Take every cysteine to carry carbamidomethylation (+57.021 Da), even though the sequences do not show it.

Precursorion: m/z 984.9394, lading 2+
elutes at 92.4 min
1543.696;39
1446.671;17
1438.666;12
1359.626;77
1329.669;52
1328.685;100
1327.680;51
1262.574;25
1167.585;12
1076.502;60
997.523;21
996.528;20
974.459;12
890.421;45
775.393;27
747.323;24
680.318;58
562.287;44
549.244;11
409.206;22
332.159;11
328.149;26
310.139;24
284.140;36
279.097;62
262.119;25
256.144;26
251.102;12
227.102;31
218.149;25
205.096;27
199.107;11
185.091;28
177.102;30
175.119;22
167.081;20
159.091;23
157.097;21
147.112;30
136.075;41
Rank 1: YDFPSPWWDNVSQEAK, firm, 99%
Modified residues: none
Molecular formula: C92H121N21O28
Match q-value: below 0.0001
Measured neutral mass: 1967.864 Da
Peaks accounted for:
147.112 y1+
218.149 y2+
562.287 y5+
775.393 y7+
890.421 y8+
1076.502 y9+
1262.574 y10+
1359.626 y11+
680.318 y11++
1446.671 y12+
1543.696 y13+
279.097 b2+
251.102 a2+
157.097 int. PS-CO
167.081 int. PS-H2O
185.091 int. PS
256.144 int. PW-CO
284.140 int. PW
332.159 int. FPS
136.075 immonium Y
159.091 immonium W

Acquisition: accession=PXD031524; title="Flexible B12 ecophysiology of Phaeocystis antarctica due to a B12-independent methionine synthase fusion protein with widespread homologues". The sample was sourced from Phaeocystis antarctica. The study examines how the Antarctic haptophyte Phaeocystis antarctica responds to a matrix of iron and vitamin B12 conditions, testing whether it requires B12. Cultures were analysed by label-free shotgun proteomics with proteogenomics, which detected a B12-independent methionine synthase fusion protein (MetE-fusion). The proteins underwent trypsin digestion. For these measurements the instrument was Q Exactive.